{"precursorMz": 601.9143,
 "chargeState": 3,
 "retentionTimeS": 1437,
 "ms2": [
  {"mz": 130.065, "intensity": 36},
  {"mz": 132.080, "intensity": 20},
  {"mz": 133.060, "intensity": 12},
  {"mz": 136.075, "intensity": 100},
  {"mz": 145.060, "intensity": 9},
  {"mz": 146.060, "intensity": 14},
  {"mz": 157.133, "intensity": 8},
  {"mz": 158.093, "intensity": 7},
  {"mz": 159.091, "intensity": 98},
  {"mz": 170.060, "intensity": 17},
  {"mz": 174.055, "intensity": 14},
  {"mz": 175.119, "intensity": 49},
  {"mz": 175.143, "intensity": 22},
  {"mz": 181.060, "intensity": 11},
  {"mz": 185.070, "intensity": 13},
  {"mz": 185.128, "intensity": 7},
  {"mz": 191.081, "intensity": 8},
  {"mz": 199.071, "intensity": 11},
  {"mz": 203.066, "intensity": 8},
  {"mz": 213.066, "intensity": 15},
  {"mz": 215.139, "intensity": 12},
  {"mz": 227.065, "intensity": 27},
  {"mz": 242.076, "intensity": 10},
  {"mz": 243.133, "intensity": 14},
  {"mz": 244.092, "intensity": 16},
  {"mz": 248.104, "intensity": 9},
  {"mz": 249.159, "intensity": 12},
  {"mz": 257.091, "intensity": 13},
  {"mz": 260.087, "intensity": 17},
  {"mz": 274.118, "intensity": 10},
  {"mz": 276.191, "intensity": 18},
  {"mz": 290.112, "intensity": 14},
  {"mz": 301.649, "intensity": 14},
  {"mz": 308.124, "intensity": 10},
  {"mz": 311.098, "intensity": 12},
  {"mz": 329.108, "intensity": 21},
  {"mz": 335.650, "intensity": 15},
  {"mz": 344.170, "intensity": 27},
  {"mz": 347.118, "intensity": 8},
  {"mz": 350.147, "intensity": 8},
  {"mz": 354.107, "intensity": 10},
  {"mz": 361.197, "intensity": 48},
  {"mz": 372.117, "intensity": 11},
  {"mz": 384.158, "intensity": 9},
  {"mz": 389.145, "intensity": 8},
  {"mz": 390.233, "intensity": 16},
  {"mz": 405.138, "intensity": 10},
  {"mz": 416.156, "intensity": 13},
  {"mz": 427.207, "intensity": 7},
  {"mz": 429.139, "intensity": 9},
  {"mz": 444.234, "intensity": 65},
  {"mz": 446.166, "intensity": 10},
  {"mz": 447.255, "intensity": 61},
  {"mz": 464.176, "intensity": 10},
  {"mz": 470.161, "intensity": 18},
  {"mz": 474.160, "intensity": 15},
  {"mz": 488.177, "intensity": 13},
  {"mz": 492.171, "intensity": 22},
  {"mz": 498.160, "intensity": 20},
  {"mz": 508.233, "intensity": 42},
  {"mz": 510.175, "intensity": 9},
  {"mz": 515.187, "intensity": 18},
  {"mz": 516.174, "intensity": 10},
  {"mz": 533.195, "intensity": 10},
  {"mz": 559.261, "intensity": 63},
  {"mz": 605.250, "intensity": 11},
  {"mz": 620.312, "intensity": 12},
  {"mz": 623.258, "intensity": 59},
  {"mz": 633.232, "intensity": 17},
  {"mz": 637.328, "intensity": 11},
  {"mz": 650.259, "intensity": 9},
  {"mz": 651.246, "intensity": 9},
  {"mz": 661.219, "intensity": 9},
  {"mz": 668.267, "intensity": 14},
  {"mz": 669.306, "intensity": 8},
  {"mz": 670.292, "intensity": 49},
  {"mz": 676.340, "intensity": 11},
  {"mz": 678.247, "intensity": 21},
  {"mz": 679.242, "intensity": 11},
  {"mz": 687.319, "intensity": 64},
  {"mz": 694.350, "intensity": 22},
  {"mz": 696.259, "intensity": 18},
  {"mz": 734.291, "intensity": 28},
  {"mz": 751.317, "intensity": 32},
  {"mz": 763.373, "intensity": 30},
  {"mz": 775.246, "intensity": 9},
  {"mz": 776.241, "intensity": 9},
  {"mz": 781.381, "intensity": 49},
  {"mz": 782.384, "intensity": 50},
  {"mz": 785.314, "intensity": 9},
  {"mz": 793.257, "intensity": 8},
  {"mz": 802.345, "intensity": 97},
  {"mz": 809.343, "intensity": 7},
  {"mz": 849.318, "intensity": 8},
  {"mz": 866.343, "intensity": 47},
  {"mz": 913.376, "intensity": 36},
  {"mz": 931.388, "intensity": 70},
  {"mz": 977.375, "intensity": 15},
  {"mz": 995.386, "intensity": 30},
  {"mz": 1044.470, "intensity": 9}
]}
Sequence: WSDGSYLEDQDM(+15.99)WR, probability 99%
Modified residues: oxidation on M12 | Formula: C78H106N20O28S | Share of listed intensity explained: 52% | Bonds covered: 12 of 13
Marked peaks: immonium Y at 136.075, y1-NH3 at 158.093, immonium W at 159.091, y1 at 175.119, int(SDG-H2O) at 242.076, int(SDG) at 260.087, b2 at 274.118, int(GSY-H2O) at 290.112, int(GSY) at 308.124, y2-NH3 at 344.170, int(SDGS) at 347.118, y2 at 361.197, b3 at 389.145, y3-CH4SO at 444.234, b4 at 446.166, y3 at 508.233, b5-H2O at 515.187, b5 at 533.195, y4-CH4SO at 559.261, y4-H2O at 605.250, y4 at 623.258, a6 at 668.267, b6-H2O at 678.247, y5-CH4SO at 687.319, b6 at 696.259, y5-NH3 at 734.291, y5 at 751.317, y6-CH4SO at 802.345, b7 at 809.343, y6-NH3 at 849.318, y6 at 866.343, y7-CH4SO at 931.388, y7-H2O at 977.375, y7 at 995.386, y8-CH4SO at 1044.470

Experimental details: Proteolytic enzyme: trypsin. Spectra were acquired by HCD fragmentation.